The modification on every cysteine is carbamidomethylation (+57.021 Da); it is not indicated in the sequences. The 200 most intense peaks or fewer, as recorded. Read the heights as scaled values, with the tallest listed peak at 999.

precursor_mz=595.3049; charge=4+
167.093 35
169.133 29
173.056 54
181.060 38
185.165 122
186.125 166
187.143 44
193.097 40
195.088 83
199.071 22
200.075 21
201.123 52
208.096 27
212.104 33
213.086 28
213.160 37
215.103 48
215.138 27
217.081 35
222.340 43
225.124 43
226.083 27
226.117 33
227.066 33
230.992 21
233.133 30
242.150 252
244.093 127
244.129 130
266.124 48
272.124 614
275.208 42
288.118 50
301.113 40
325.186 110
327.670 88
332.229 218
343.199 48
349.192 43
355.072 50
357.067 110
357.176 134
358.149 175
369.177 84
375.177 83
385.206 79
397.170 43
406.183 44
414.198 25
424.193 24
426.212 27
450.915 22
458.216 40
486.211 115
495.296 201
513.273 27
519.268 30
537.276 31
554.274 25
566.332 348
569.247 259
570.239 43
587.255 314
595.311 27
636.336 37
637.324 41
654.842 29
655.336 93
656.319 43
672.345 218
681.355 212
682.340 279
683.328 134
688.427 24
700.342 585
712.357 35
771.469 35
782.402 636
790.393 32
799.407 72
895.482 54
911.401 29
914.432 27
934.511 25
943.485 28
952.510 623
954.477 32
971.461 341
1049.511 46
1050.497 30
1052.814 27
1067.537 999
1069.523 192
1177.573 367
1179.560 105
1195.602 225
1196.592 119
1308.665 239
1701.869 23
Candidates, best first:
- YGHQTLVDGVLQDGLTDAYGKK | 0.99
Elemental formula: C105H164N28O35
Calculated monoisotopic mass: 2377.1914 Da
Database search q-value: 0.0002
Species: Verticillium dahliae
Measured neutral mass: 2377.190 Da
Assignments:
int. GH-CO: 167.09
int. DG: 173.06
int. LV-CO: 185.17
int. GK: 186.13
int. TL-CO: 187.14
a2: 193.10
int. GH: 195.09
int. TD-H2O: 199.07
int. LV: 213.16
int. VD: 215.10
int. TL: 215.14
int. TD: 217.08
int. LQ: 242.15
int. QD: 244.09
int. HQ: 266.12
int. VDG: 272.12
y2: 275.21
int. TDA: 288.12
int. QDG: 301.11
int. QTL-H2O: 325.19
y3: 332.23
int. QTL: 343.20
int. LQD: 357.18
b3: 358.15
int. LVDG: 385.21
int. LQDG: 414.20
int. GHQT: 424.19
a4: 458.22
b4: 486.21
y4: 495.30
y5: 566.33
b5-H2O: 569.25
b5-NH3: 570.24
b5: 587.26
y12++: 654.84
a6: 672.35
y6: 681.36
b6-H2O: 682.34
b6-NH3: 683.33
b6: 700.34
y7: 782.40
y15++: 790.39
b7: 799.41
y8: 895.48
b8: 914.43
y9-H2O: 934.51
y9: 952.51
b9: 971.46
y10-H2O: 1049.51
y10-NH3: 1050.50
y10: 1067.54
y11-H2O: 1177.57
y11: 1195.60
y12: 1308.67

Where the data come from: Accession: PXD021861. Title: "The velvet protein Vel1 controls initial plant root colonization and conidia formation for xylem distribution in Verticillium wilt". Sample organism: Verticillium dahliae JR2. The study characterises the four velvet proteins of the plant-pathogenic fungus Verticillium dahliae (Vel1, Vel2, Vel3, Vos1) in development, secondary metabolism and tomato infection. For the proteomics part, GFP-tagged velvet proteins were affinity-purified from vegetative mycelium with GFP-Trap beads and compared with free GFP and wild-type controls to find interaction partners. Recorded for this sample: strain: JR2; material: mycelium; medium: potato dextrose medium; time: 72 h growth; extract: GFP-Trap affinity pull-down. Digested with trypsin. The peptides were measured on Q Exactive HF. Processing: isotope clusters collapsed and converted to charge 1; other peaks left as measured.